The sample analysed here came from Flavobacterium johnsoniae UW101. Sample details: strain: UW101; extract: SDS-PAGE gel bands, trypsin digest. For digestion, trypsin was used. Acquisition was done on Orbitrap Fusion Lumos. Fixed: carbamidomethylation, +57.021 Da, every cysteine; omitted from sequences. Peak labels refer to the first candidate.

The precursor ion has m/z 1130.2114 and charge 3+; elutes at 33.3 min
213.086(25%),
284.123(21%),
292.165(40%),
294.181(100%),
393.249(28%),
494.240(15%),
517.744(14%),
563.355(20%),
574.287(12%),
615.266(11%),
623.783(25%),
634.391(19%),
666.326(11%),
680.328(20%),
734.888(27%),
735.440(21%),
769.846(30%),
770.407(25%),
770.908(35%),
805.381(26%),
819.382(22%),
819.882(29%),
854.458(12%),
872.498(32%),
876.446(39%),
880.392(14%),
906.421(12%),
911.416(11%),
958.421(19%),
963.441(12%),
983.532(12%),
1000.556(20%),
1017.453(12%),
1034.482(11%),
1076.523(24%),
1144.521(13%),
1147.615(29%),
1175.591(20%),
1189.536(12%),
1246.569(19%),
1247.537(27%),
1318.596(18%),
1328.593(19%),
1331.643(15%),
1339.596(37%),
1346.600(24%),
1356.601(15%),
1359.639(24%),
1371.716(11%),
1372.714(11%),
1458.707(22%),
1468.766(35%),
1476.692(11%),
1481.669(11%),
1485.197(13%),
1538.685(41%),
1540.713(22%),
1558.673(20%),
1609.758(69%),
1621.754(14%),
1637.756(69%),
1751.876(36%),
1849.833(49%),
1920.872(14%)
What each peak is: 294.181 is y2 +FK, 393.249 is y3 +V, 563.355 is y5 +GL, 634.391 is y6 +A, 735.440 is y7 +T, 872.498 is y8 +H, 1000.556 is y9 +Q, 1147.615 is y10 +F, 1371.716 is y12 +SH, 1468.766 is y13 +P, 734.888 is y13^2, 770.407 is y14^2 +A, 1751.876 is y16 +PD, 876.446 is y16^2, 292.165 is b2 +YK, 494.240 is b3 +W(+15.99), 1339.596 is b11, 1481.669 is b13 +AA, 1538.685 is b14 +G, 769.846 is b14^2, 1637.756 is b15 +V, 819.382 is b15^2, 1849.833 is b17 +PD, 1920.872 is b18 +A, 1621.754 is b30^2, 983.532 is y9-NH3, 1318.596 is b24-H2O^2, 1609.758 is a15, 213.086 is int PD, 284.123 is int PDA, 770.908 is y14^2 M+1, 819.882 is b15^2 M+1, 1372.714 is y12 M+1
Proposed peptide: YKW(+15.99)SVSGDREDAAGVPDAPSHFQHTAGLVFK
Probability: 0.90
Modifications: oxidation on W3
Molecular formula: C152H222N42O47
Precursor mass error: -4.4 ppm
Explained intensity: 66%
Cleavages seen: 18 of 30
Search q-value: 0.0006
Protein match: OmpA/MotB domain protein (Fjoh_0697, A5FM39)
Location: 185-215
Organism: Flavobacterium johnsoniae
Order taken from the database: Y1-K2, S4-D11, P16-D17, S20-H21, G27-L28